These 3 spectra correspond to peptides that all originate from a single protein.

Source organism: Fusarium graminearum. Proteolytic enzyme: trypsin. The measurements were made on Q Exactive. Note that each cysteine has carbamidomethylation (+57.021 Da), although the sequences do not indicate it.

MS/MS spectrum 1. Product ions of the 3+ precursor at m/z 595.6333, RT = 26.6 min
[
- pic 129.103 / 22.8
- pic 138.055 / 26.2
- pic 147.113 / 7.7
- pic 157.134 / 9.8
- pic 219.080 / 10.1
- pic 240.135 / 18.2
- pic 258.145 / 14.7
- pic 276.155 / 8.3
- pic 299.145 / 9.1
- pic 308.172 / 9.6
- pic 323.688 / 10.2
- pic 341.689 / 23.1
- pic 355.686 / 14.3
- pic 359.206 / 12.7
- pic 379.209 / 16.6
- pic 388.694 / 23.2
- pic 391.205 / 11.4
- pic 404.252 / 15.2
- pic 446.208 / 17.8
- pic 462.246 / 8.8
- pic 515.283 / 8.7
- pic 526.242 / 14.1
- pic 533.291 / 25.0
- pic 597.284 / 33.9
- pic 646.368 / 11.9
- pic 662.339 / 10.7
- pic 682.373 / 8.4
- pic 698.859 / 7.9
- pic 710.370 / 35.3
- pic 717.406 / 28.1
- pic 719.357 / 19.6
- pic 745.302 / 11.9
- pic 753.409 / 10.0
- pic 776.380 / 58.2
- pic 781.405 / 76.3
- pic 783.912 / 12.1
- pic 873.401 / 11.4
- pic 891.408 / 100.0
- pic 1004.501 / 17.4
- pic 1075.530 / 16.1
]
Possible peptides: {"AM(+15.99)GIHAIAIDGGEEKEK": "99%"}
Fragment assignments: y1 147.113, y2 276.155, y3 404.252, y4 533.291, y5 662.339, y6 719.357, y7 776.380, y7++ 388.694, y8 891.408, y8++ 446.208, y9 1004.501, y10 1075.530, y13++ 698.859, y15++ 783.912, b2 219.080, b5 526.242, b6 597.284, b6++ 299.145, b7 710.370, b7++ 355.686, b8 781.405, b8++ 391.205, y1-H2O 129.103, y2-H2O 258.145, y4-H2O 515.283, y8-H2O 873.401, b5-CH4SO 462.246, b7-CH4SO 646.368, b8-CH4SO 717.406, a7 682.373, a8 753.409, internal GIH 308.172, internal GIHA 379.209

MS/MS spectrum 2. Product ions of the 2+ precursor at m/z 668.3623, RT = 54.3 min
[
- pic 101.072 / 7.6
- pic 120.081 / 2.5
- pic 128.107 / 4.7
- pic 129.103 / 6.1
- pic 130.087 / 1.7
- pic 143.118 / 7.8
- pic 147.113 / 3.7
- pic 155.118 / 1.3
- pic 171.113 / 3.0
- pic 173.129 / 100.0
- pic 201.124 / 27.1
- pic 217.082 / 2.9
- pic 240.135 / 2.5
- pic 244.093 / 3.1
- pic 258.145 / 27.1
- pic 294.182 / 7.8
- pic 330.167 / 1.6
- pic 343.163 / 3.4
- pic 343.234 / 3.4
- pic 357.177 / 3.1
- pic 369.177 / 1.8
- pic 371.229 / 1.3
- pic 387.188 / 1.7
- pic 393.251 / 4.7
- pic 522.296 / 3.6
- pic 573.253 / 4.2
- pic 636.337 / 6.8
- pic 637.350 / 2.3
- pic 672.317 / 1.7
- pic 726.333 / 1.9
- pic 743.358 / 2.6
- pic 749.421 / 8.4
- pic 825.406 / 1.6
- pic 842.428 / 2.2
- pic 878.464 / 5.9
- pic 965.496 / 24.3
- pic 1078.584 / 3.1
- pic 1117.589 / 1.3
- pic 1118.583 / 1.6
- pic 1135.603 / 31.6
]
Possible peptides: {"TVGLSELNEVFK": "99%"}
Fragment assignments: y1 147.113, y2 294.182, y3 393.251, y4 522.296, y5 636.337, y6 749.421, y7 878.464, y8 965.496, y9 1078.584, y10 1135.603, b2 201.124, b3 258.145, b4 371.229, y1-H2O 129.103, y1-NH3 130.087, y10-H2O 1117.589, y10-NH3 1118.583, b3-H2O 240.135, a2 173.129, a4 343.234, internal GL-CO 143.118, internal GL 171.113, internal SE 217.082, internal NE 244.093, internal LSE 330.167, internal NEV 343.163, internal ELN 357.177, internal GLSE 387.188, immonium F 120.081

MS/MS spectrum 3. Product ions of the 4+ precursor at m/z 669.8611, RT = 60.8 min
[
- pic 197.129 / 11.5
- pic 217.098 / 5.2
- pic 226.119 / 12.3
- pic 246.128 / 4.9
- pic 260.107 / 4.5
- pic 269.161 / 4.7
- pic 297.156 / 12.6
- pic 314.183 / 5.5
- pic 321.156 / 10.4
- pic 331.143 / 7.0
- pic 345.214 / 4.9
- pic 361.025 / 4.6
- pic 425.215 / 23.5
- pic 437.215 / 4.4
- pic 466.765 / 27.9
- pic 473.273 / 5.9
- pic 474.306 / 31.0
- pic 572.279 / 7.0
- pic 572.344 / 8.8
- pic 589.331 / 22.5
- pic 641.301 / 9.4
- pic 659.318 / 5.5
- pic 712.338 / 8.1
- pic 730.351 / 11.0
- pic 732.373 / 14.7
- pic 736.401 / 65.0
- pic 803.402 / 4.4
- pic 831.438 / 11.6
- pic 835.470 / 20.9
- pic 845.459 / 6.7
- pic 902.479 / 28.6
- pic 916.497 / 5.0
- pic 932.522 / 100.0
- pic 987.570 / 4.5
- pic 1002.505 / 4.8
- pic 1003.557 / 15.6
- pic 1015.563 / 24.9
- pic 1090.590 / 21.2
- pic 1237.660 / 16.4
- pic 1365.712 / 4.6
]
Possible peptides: {"SKGTVVCIGLPAGAQFSAPVFDTVVR": "99%"}
Fragment assignments: y4 474.306, y5 589.331, y6 736.401, y7 835.470, y8 932.522, y8++ 466.765, y9 1003.557, y10 1090.590, y11 1237.660, y12 1365.712, y16++ 831.438, y18++ 916.497, b5 473.273, b6 572.344, b7 732.373, b8 845.459, b9 902.479, b10 1015.563, a10 987.570, internal PV 197.129, internal PAG 226.119, internal VC 260.107, internal PAGA 297.156, internal CIG 331.143, internal PAGAQ 425.215

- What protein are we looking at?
  alcohol dehydrogenase (FUG_LOCUS474722, A0A2H3HJW1, Gibberella zeae).

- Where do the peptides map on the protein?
  AMGIHAIAIDGGEEKEK (196-212), SKGTVVCIGLPAGAQFSAPVFDTVVR (267-292), TVGLSELNEVFK (325-336).

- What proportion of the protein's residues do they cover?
  16% of the protein: 55 of 353 residues.